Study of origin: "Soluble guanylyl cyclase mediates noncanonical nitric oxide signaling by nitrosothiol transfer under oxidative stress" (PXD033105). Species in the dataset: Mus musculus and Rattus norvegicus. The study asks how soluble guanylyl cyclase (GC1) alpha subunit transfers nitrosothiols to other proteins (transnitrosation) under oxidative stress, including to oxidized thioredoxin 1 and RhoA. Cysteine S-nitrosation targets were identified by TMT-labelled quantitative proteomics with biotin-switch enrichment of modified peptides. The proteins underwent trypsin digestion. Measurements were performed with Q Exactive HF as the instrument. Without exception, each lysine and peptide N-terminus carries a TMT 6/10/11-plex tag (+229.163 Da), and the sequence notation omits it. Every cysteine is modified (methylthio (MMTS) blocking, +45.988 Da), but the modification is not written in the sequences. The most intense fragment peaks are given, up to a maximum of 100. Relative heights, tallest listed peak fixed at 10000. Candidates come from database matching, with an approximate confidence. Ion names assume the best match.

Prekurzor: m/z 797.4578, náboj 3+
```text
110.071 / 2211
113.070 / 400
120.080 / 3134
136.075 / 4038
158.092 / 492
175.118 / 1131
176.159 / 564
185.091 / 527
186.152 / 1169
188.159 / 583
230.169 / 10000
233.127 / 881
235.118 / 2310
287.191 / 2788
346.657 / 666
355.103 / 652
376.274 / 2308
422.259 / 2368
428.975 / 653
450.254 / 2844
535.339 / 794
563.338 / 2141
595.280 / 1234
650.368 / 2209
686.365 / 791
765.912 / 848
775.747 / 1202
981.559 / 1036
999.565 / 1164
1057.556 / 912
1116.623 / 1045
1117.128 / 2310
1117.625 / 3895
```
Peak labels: 120.080 immonium F, 136.075 immonium Y, 230.169 cleaved tag, 287.191 b1, 376.274 y1, 422.259 a2, 450.254 b2, 535.339 a3, 563.338 b3, 650.368 b4, 1057.556 b7
Possible peptides:
- GYISPYFINTSKGQK (highly likely)
Molecular formula: C103[13C]12H179N22[15N]3O29
Mass error: -4.1 ppm
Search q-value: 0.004
Precursor neutral mass: 2389.352 Da